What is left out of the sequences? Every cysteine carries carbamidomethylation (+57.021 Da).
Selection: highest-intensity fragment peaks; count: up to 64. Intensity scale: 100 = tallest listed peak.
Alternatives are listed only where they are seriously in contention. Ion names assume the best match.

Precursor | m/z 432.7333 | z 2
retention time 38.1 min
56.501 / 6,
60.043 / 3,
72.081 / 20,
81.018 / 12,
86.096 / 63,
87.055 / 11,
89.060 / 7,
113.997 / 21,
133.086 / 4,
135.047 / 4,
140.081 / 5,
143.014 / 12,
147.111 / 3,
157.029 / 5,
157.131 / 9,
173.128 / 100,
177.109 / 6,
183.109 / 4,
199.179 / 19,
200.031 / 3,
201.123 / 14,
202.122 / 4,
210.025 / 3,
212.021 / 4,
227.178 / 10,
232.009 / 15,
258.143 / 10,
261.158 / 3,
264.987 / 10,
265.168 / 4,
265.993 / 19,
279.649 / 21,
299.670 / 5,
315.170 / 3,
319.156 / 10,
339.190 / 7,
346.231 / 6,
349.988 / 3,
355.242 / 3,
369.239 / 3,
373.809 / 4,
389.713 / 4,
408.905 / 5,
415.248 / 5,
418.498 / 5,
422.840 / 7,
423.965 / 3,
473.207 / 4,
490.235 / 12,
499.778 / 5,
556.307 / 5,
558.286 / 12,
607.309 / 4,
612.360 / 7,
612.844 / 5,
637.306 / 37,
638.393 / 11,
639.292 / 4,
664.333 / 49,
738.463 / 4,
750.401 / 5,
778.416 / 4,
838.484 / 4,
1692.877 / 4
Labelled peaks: S immonium 60.043 | L/I immonium 86.096 | y1 147.111 | a2 173.128 | b2 201.123 | b3 258.143 | y5 607.309 | y6 664.333
Proposed peptides:
#1 SLGMSIEK	tentative
Precursor neutral mass: 863.452 Da

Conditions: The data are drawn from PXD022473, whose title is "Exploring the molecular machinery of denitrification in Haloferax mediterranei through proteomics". Sample: Haloferax mediterranei ATCC 33500. Digested with trypsin. Note that fragmentation was by CID.